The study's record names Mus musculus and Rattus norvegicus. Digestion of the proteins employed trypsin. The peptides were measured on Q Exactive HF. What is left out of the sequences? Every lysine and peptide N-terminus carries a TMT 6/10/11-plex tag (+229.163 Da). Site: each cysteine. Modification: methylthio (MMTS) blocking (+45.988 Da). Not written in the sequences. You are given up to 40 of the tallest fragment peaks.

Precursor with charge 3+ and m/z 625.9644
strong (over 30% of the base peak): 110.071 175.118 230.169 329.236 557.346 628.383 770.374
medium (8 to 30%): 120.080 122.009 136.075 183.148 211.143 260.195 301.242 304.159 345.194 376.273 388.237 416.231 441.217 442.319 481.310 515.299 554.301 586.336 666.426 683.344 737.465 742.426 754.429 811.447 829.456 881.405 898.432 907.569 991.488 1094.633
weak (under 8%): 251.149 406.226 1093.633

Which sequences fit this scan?
VLDANSCQSELHER 0.99

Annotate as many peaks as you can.
y(1) at 175.12, y(2) at 304.16, y(3) at 441.22, y(4) at 554.30, y(5) at 683.34, y(6) at 770.37, y(7) at 898.43, b(1) at 329.24, b(2) at 442.32, b(3) at 557.35, b(4) at 628.38, b(5) at 742.43, b(6) at 829.46, y(7)-NH3 at 881.41, b(6)-H2O at 811.45, a(1) at 301.24, internal LH at 251.15, immonium H at 110.07, tag ion at 230.17
Probably mixed in: DAVAPAPLLR [z=2] - b(2) at 416.23, b(3) at 515.30, b(4) at 586.34, y(6) at 666.43, y(7) at 737.47, b(6) at 754.43, y(9) at 907.57